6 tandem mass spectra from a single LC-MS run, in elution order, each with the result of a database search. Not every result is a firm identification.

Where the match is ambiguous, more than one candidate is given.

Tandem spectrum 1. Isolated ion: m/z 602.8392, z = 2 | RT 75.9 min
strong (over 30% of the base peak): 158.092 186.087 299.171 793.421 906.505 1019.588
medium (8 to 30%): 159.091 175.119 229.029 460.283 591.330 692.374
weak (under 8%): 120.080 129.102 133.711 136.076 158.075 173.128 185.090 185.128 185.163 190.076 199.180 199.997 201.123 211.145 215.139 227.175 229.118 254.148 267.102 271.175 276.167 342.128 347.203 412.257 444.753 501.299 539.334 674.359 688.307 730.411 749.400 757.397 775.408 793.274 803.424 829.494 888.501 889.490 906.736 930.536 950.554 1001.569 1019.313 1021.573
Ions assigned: y1 +R at 175.119, y2 +T at 276.167, y3 +A at 347.203, y4 +L at 460.283, y5 +M at 591.330, y6 +T at 692.374, y7 +T at 793.421, y8 +L at 906.505, y9 +I at 1019.588, b2 +(+57.02)-GA at 186.087, b3 +I at 299.171, b4 +L at 412.257, y6-H2O at 674.359, y7-H2O at 775.408, y8-H2O at 888.501, y8-H2O²⁺ at 444.753, a2 at 158.092, a3 at 271.175, int(AI) at 185.128, int(IL-CO) at 199.180, int(LT) at 215.139, int(IL) at 227.175
Best hit: (+57.02)-GAILTTMLATR [65%]; else other [35%]

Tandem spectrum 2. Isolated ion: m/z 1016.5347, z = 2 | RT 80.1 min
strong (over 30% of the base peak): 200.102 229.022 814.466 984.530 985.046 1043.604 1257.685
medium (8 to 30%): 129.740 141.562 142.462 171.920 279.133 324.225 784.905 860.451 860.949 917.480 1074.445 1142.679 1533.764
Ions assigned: y8 at 814.466, y10 +TK at 1043.604, y11 +V at 1142.679, y12 +D at 1257.685, y14 +EM(+15.99) at 1533.764, y16²⁺ +SV at 860.451, b2 +AQ at 200.102, p-CH4SO²⁺ at 984.530, y16²⁺ iso1 at 860.949
Best hit: AQISVEM(+15.99)DVTKPDLSAALK [90%]
Calculated monoisotopic mass: 2031.0558 Da
Taxon: Homo sapiens

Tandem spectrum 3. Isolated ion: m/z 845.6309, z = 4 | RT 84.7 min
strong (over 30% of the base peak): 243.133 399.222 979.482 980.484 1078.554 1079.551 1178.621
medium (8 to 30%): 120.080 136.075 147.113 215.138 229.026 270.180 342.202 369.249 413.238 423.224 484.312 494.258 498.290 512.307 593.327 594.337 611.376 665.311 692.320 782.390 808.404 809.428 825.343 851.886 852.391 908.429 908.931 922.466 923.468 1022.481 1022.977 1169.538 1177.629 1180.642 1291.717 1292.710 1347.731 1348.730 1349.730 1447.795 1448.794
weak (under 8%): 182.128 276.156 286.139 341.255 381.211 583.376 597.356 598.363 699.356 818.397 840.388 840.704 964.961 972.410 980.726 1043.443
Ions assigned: y1 +K at 147.113, y7 at 665.311, y8 +C(+57.02) at 825.343, y9 +F at 972.410, y10 +A at 1043.443, b15²⁺ at 851.886, b16²⁺ +L at 908.429, b17²⁺ +L at 964.961, b18²⁺ +D at 1022.481, immonium F at 120.080, immonium Y at 136.075, b15²⁺ iso1 at 852.391, b16²⁺ iso1 at 908.931, b18²⁺ iso1 at 1022.977
Best hit: RLDC(+57.02)AAC(+57.02)GERPTVTDLLDYEAFC(+57.02)GSSATDK as its M+1 isotope [90%]
Calculated monoisotopic mass: 3377.4962 Da
Taxon: Homo sapiens

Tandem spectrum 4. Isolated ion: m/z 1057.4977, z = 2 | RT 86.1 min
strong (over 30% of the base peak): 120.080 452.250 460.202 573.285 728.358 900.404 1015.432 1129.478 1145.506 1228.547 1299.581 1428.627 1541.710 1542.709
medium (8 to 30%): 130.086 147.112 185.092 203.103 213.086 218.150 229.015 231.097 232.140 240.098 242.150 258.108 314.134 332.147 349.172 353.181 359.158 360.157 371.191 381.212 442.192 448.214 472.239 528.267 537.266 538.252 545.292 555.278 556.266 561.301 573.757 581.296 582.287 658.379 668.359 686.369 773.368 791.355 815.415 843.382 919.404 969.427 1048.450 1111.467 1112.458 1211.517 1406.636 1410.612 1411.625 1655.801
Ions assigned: y1 +K at 147.112, y2 +A at 218.150, y3 +Y at 381.212, y4 +A at 452.250, y5 +E at 581.296, y6 +F at 728.358, y7 +D at 843.382, y8 +G at 900.404, y9 +N(+0.98) at 1015.432, y10 +N at 1129.478, y11 +V at 1228.547, y12 +A at 1299.581, y13 +E at 1428.627, y14 +I at 1541.710, b2 +TT at 203.103, b3 +E at 332.147, b4 +Q at 460.202, b5 +L at 573.285, b6 +I at 686.369, b7 +E at 815.415, y1-NH3 at 130.086, y10-H2O at 1111.467, y10-NH3 at 1112.458, y11-NH3 at 1211.517, y13-H2O at 1410.612, b2-H2O at 185.092, b3-H2O at 314.134, b4-H2O at 442.192, b5-H2O at 555.278, b5-NH3 at 556.266, b6-H2O at 668.359, a5 at 545.292, a6 at 658.379, int(TE-H2O) at 213.086, int(TE) at 231.097, int(EQ-H2O) at 240.098, int(QL) at 242.150, int(EQ) at 258.108, int(EQL-H2O) at 353.181, int(TEQ) at 359.158, int(EQL) at 371.191, int(TEQL) at 472.239, immonium F at 120.080, y13-H2O iso1 at 1411.625, y14 iso1 at 1542.709
Best hit: TTEQLIEAVNN(+0.98)GDFEAYAK [99%]
Calculated monoisotopic mass: 2112.9851 Da
Taxon: Homo sapiens

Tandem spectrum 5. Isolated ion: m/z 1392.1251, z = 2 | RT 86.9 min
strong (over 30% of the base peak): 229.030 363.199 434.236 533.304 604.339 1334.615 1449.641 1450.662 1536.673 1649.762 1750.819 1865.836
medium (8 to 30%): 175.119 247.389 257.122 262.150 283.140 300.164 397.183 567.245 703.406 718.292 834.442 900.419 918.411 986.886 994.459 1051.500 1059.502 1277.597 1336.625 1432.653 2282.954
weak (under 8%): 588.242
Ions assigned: y1 +R at 175.119, y2 +S at 262.150, y3 +T at 363.199, y4 +A at 434.236, y5 +V at 533.304, y6 +A at 604.339, y7 +V at 703.406, y8 +M at 834.442, y10 +GC(+57.02) at 1051.500, y12 +PE at 1277.597, y15 +SN(+0.98)G at 1536.673, y16 +L at 1649.762, y17 +T at 1750.819, y18 +D at 1865.836, b4 at 257.122, b9 at 718.292, b11 +SL at 918.411, b15 at 1334.615, b16 +N(+0.98) at 1449.641, b6-H2O at 397.183, b11-H2O at 900.419
Best hit: GAGAASSTDSLDTLSN(+0.98)GPEGC(+57.02)MVAVATSR [99%]
Calculated monoisotopic mass: 2782.2386 Da
Taxon: Homo sapiens

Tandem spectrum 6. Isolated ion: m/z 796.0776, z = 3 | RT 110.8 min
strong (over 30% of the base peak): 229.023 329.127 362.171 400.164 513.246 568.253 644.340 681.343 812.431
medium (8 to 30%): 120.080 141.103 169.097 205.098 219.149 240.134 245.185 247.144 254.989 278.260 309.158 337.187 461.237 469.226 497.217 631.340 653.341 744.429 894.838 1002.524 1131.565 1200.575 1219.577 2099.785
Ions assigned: y2 +LL at 245.185, y6 at 644.340, y8 +PA at 812.431, b2 +FV at 247.144, b3 +D at 362.171, b4 +V at 461.237, b6 +LG at 631.340, b7 +L at 744.429, b9 +EE at 1002.524, b10 +E at 1131.565, b11-H2O at 1200.575, a2 at 219.149, int(PA-CO) at 141.103, int(PA) at 169.097, int(APA) at 240.134, int(PAC(+57.02)) at 329.127, int(PAPA) at 337.187, int(APAC(+57.02)) at 400.164, int(PAPAC(+57.02)) at 497.217, int(PAC(+57.02)AL) at 513.246, int(PAPAC(+57.02)A) at 568.253, immonium F at 120.080
Best hit: FVDVLGLEEESLGSVPAPAC(+57.02)ALL [90%]
Calculated monoisotopic mass: 2385.2138 Da
Taxon: Homo sapiens

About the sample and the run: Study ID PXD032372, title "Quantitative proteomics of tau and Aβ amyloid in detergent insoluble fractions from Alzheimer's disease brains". The specimen is from Homo sapiens. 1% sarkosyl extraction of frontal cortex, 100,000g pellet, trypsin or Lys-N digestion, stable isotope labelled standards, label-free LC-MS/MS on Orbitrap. Enzyme: trypsin. Measured on Orbitrap Eclipse (HCD).